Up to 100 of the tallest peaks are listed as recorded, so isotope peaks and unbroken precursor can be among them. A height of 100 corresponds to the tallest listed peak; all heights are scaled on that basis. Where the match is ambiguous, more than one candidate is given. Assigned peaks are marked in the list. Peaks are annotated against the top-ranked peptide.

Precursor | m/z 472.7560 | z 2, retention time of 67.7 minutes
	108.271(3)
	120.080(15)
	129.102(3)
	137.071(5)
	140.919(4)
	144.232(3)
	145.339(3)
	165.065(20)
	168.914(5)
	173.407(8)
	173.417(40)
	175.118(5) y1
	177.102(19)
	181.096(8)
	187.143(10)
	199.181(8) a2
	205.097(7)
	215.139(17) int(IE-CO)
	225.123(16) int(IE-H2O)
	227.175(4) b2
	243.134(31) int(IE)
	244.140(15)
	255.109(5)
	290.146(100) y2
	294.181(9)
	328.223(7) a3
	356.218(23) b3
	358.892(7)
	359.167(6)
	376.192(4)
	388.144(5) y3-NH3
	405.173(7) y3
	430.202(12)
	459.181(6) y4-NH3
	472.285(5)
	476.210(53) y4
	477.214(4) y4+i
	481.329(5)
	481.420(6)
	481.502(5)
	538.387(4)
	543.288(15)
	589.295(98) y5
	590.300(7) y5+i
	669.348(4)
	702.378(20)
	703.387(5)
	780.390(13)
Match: LIELADDR
Assignment confidence: 99%
Alternative assignments: n/a
Modified residues: none
Calculated monoisotopic mass: 943.4975 Da
Precursor mass error: -0.0 ppm
Explained intensity: 57%
Protein's organism: Saccharomyces cerevisiae
Residues the ladder does not order: none

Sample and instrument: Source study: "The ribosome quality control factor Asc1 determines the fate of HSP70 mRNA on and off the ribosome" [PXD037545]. The sample derives from Saccharomyces cerevisiae. Digestion was done with trypsin. Measurements were performed with Orbitrap Fusion as the instrument.